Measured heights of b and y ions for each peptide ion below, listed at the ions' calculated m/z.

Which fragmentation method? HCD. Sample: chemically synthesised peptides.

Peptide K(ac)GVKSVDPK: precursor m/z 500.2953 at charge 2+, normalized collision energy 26
147.113 30 y1
228.134 10 b2
244.166 999 y2
327.203 50 b3
455.298 20 b4
542.330 20 b5
641.398 10 b6
756.425 969 b7

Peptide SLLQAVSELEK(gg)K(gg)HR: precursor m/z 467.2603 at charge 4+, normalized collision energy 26
175.119 20 y1
201.123 100 b2
312.178 20 y2
314.207 20 b3
418.890 30 y8(3+)
442.266 50 b4
451.913 10 y9(3+)
463.252 50 y5(2+)
513.303 170 b5
518.278 20 y11(3+)
519.794 180 y6(2+)
554.316 20 y3
555.973 50 y12(3+)
584.315 130 y7(2+)
612.372 30 b6
627.831 999 y8(2+)
677.365 80 y9(2+)
712.884 250 y10(2+)
776.913 40 y11(2+)
796.454 20 y4
925.496 20 y5

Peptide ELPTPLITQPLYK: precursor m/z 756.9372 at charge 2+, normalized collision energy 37
147.113 80 y1
243.134 120 b2
310.176 300 y2
340.187 30 b3
375.213 20 y6(2+)
423.260 30 y3
520.313 999 y4
536.824 190 y9(2+)
587.348 30 y10(2+)
648.372 50 y5
749.419 350 y6
862.503 370 y7
975.587 170 y8
1072.640 270 y9
1173.688 30 y10
1270.741 30 y11

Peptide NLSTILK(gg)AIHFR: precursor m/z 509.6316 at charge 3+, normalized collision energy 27
175.119 10 y1
228.134 150 b2
315.166 20 b3
322.187 50 y2
443.256 30 y6(2+)
459.246 80 y3
499.798 110 y7(2+)
556.340 90 y8(2+)
572.330 30 y4
606.864 160 y9(2+)
642.382 10 b6
643.367 80 y5
650.380 999 y10(2+)
706.922 50 y11(2+)
885.505 40 y6
998.589 30 y7

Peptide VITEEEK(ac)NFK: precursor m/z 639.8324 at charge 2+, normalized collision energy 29
147.113 30 y1
213.160 270 b2
294.181 30 y2
314.207 50 b3
408.224 90 y3
533.756 70 y8(2+)
578.330 100 y4
590.298 20 y9(2+)
707.372 130 y5
836.415 290 y6
965.457 200 y7
1066.505 999 y8
1179.589 50 y9

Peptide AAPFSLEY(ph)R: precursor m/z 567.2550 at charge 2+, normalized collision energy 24
143.081 10 b2
240.134 10 b3
418.149 10 y2
496.218 999 y7(2+)
531.736 20 y8(2+)
547.191 20 y3
660.275 30 y4
747.307 90 y5
894.376 30 y6
991.428 40 y7

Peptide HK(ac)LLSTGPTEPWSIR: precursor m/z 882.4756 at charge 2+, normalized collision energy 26
175.119 120 y1
308.172 999 b2
375.235 40 y3
421.256 320 b3
534.340 400 b4
621.372 120 b5
658.367 360 y5
722.420 120 b6
779.441 100 b7
813.946 140 y14(2+)
985.510 230 y8
1042.532 529 y9
1106.584 220 b10
1143.579 350 y10
1230.611 719 y11
1343.695 509 y12
1389.716 40 b12
1456.779 889 y13
1589.832 50 b14
1626.885 60 y14

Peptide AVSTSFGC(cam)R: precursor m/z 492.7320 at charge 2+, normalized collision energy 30
171.113 270 b2
175.119 40 y1
258.145 60 b3
335.150 10 y2
364.163 10 y6(2+)
392.171 150 y3
539.240 270 y4
626.271 320 y5
727.319 190 y6
814.351 999 y7
913.420 10 y8